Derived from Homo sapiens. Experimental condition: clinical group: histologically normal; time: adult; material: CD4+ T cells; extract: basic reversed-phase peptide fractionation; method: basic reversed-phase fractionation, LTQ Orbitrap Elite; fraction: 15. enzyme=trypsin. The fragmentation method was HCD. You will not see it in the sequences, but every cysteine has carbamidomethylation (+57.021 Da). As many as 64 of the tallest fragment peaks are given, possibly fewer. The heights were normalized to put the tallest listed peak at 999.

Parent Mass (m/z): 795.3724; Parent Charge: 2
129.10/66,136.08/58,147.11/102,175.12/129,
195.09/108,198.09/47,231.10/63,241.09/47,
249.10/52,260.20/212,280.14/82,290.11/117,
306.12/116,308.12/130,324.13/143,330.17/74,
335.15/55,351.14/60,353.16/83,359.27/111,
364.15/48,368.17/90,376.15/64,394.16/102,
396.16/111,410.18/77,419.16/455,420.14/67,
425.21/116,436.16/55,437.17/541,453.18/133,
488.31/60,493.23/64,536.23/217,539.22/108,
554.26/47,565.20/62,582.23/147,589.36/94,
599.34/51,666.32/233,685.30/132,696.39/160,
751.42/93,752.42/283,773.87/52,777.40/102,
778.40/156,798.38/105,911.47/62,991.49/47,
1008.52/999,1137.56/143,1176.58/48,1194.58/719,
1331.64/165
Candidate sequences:
* (carb)-SQHGEPLLMEYSR (very strong, 99%)
Formula: C67H104N20O23S
Theoretical neutral mass: 1588.7304 Da
Explained intensity: 49%
From protein: Galactose-1-phosphate uridylyltransferase (GALT, P07902)
Order not fixed by the main ion series: S1-Q2, M9-E10, Y11-S12
Labelled peaks:
175.12: y1
425.21: y3
685.30: y5
798.38: y6
911.47: y7
1008.52: y8
1137.56: y9
1194.58: y10
1331.64: y11
666.32: y11(2+)
396.16: b3
453.18: b4
582.23: b5
991.49: y8-NH3
1176.58: y10-H2O
241.09: b2-H2O
436.16: b4-NH3
565.20: b5-NH3
368.17: a3
195.09: int HG
306.12: int HGE-H2O
324.13: int HGE
136.08: imm(Y)